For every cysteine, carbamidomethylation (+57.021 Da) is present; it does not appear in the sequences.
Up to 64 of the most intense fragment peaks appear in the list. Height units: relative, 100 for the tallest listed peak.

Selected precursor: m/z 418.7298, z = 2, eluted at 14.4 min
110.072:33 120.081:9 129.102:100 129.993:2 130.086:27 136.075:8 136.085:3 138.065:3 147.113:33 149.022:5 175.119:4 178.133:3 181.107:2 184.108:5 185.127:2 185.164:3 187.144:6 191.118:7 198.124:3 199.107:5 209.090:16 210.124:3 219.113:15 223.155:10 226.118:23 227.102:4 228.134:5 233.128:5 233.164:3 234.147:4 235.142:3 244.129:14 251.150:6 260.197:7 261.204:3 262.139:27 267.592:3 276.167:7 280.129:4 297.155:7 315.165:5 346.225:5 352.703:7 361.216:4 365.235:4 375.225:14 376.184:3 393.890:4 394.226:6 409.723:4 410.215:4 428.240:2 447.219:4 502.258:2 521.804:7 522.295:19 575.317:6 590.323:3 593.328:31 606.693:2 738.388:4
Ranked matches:
1. DKAFLDK (confidence 99%)
Modifications: none; Elemental formula: C38H61N9O12; Mass error: +1.3 ppm; Cleavages seen: 6 of 6; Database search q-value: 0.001; Organism: Salmo salar
Fragment matches:
120.081 → imm(F)
129.102 → y1-H2O
130.086 → y1-NH3
147.113 → y1
191.118 → internal AF-CO
219.113 → internal AF
226.118 → b2-H2O
227.102 → b2-NH3
244.129 → b2
262.139 → y2
297.155 → b3-H2O
315.165 → b3
352.703 → y6-NH3++
361.216 → y6++
375.225 → y3
376.184 → internal FLD
409.723 → prec-H2O++
410.215 → prec-NH3++
522.295 → y4
575.317 → b5
593.328 → y5

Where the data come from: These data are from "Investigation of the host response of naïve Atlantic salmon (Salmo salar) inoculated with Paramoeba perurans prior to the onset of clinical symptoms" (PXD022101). Source organism: Salmo salar. Conditions of this sample: material: blood serum. Proteins were subjected to digestion with trypsin. Peptides were fragmented with HCD and the spectra were recorded on Q Exactive.